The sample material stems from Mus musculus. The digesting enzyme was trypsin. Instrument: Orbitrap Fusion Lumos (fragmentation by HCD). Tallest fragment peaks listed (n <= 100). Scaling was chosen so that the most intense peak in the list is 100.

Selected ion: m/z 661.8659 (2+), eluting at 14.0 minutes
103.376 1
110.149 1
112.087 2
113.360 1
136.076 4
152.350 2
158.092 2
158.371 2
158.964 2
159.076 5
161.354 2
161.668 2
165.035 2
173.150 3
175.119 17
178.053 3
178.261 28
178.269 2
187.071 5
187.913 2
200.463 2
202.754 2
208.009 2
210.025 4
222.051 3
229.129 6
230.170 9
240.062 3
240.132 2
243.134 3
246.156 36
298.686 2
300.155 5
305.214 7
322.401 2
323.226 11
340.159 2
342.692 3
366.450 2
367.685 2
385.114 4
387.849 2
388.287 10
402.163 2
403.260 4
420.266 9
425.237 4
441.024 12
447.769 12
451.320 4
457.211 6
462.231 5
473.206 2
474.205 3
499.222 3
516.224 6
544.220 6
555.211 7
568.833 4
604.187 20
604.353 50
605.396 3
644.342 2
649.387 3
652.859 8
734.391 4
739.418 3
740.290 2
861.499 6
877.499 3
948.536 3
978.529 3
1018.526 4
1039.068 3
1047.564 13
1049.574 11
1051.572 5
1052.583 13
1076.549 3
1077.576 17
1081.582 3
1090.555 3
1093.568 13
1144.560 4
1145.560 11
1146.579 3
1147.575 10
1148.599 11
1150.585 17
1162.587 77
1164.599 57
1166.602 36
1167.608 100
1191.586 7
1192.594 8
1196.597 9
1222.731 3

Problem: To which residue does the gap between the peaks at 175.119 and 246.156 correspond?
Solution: Gap of 71.037 observed, consistent with residue mass 71.037 for alanine (A).

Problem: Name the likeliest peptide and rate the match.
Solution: {"DALEK(tmtpro)SEAR": "99%"}

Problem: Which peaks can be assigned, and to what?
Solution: y1 +R = 175.119 | y2 +A = 246.156 | y4 +SE = 462.231 | y5(2+) +K(tmtpro) = 447.769 | y7(2+) +LE = 568.833 | y8(2+) +A = 604.353 | b2 +DA = 187.071 | b3 +L = 300.155 | b5 +EK(tmtpro) = 861.499 | b6 +S = 948.536 | b7 +E = 1077.576 | y1-17 = 158.092 | y2-17 = 229.129 | y5-17 = 877.499 | a2 = 159.076 | a7 = 1049.574 | precursor-18(2+) = 652.859 | internal EK(tmtpro)S = 649.387 | imm. R-17 = 112.087 | intact tag = 305.214

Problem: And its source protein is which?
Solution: Myosin-6 (Myh6, Q02566), residues 863 to 871; number of other genes with the same peptide: 1.

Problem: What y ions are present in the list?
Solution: y1, y2, y4, y5, y7 and y8.

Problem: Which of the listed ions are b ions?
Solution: b2, b3, b5, b6 and b7.